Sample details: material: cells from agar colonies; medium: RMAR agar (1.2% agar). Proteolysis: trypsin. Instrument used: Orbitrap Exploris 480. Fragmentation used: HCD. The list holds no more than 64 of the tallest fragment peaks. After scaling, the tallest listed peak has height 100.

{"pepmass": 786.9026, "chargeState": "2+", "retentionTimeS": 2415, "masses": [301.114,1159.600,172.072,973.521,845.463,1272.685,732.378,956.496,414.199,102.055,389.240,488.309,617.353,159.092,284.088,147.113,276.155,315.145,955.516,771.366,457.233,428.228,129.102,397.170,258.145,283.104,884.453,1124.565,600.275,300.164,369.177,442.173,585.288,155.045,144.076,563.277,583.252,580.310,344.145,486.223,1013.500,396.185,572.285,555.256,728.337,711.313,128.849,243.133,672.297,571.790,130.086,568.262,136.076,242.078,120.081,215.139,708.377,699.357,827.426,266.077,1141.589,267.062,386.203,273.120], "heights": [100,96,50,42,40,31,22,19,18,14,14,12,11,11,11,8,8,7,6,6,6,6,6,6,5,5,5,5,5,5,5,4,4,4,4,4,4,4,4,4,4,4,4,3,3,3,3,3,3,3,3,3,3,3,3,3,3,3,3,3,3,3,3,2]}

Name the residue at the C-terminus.
Lysine, K.

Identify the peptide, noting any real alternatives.
NGEIWQLDEVLEK
ID confidence: 99%

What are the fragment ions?
102.055 = imm. E | 129.102 = y1-H2O | 130.086 = y1-NH3 | 144.076 = a2 | 147.113 = y1 | 155.045 = b2-NH3 | 159.092 = imm. W | 172.072 = b2 | 215.139 = internal EI-CO | 243.133 = internal EI | 258.145 = y2-H2O | 273.120 = a3 | 276.155 = y2 | 283.104 = b3-H2O | 284.088 = b3-NH3 | 301.114 = b3 | 315.145 = internal WQ | 344.145 = internal DEV | 386.203 = a4 | 389.240 = y3 | 396.185 = b4-H2O | 397.170 = b4-NH3 | 414.199 = b4 | 428.228 = internal IWQ | 457.233 = internal LDEV | 486.223 = internal QLDE | 488.309 = y4 | 571.790 = y9-NH3^2 | 572.285 = a5 | 580.310 = y9^2 | 583.252 = b5-NH3 | 600.275 = b5 | 617.353 = y5 | 711.313 = b6-NH3 | 728.337 = b6 | 732.378 = y6 | 845.463 = y7 | 955.516 = y8-H2O | 956.496 = y8-NH3 | 973.521 = y8 | 1141.589 = y9-H2O | 1159.600 = y9 | 1272.685 = y10